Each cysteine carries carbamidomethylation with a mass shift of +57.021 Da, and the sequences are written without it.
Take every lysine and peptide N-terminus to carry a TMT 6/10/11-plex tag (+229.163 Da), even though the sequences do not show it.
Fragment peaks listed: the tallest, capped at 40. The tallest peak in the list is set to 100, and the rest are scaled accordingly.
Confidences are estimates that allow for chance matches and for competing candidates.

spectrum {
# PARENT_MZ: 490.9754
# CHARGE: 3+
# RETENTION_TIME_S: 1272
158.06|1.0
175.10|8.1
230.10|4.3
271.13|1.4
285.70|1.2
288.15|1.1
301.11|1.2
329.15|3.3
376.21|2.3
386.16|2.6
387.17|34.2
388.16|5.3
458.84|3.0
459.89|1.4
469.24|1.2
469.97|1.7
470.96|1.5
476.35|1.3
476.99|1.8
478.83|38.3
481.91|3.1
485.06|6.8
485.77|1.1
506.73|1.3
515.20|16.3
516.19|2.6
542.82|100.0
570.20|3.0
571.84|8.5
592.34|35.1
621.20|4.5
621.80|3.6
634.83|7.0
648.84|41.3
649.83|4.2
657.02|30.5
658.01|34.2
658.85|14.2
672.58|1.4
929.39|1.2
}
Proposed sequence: VGEPKDVIR, 0.99
PTMs: only the fixed ones; Precursor mass error: +4.9 ppm; Intensity explained: 68%; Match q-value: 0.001; Source protein: Cytoskeleton-associated protein 5 (CKAP5, Q14008); Position in protein: 1298-1306
Fragment matches: y1 (175.10), y2 (288.15), b1 (329.15), b2 (386.16), y3 (387.17), y3 M+1 (388.16), y6^2 (478.83), b3 (515.20), b3 M+1 (516.19), b6^2 (542.82), y8^2 (571.84), b7^2 (592.34), b8^2 (648.84)

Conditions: Source species: Homo sapiens. Proteomes of 54 non-small cell lung cancer cell lines, classed by measured migration speed, were profiled to find genes whose expression differs between fast- and slow-migrating cells. Cell lines were multiplexed with TMT10plex together with a pooled reference, and each plex was fractionated before LC-MS. Sample conditions: material: cultured cells (cell lysate); medium: RPMI with 10% FBS. Protease used: trypsin. Data were collected with CID fragmentation on Orbitrap Fusion Lumos. MS2 resolution: low (0.5 m/z tolerance).